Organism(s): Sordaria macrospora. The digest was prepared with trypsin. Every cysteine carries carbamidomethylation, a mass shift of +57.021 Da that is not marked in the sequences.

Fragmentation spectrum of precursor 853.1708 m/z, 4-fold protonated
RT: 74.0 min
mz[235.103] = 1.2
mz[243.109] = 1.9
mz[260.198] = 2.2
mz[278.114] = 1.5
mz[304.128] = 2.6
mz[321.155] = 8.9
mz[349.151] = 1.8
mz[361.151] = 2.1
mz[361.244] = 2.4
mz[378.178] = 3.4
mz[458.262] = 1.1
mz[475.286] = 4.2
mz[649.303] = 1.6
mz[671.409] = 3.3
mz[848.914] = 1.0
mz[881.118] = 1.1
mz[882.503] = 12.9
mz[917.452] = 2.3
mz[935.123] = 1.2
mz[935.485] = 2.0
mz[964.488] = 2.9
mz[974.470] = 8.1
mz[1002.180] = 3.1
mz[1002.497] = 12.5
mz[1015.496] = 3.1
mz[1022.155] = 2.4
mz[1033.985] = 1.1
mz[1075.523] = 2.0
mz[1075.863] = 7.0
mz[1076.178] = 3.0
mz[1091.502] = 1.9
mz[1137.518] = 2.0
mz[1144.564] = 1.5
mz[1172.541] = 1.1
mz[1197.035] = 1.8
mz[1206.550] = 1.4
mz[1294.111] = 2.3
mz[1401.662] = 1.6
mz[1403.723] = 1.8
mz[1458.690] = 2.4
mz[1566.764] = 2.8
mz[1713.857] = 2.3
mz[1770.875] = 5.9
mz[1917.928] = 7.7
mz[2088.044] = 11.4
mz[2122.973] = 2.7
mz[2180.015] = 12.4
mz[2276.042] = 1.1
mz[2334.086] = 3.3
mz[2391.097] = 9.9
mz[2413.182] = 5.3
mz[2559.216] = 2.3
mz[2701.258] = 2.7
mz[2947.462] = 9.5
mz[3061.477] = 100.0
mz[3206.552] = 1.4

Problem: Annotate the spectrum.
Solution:
y2 260.198
int(YGG) 278.114
a4 321.155
b4 349.151
y3 361.244
y4-NH3 458.262
y4 475.286
y6 671.409
b18++ 848.914
y8 882.503
y27+++ 1002.180
y29+++ 1075.523
y29+++ 13C 1075.863
y12 1403.723
y13 1566.764
y14 1713.857
y15 1770.875
y16 1917.928
y18 2088.044
y26 2947.462
y28 3061.477
y29-H2O 3206.552

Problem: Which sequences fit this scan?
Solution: GGAYGGGSYARPLDGIFGFYSYRDPNPVNTLK, probability 99%

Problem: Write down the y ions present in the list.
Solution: y2, y3, y4, y6, y8, y12, y13, y14, y15, y16, y18, y26, y27, y28 and y29.

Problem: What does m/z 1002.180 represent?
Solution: m/z 1002.180 is identified as y27+++, representing the last 27 residues (GGSYARPLDGIFGFYSYRDPNPVNTLK), charge 3+.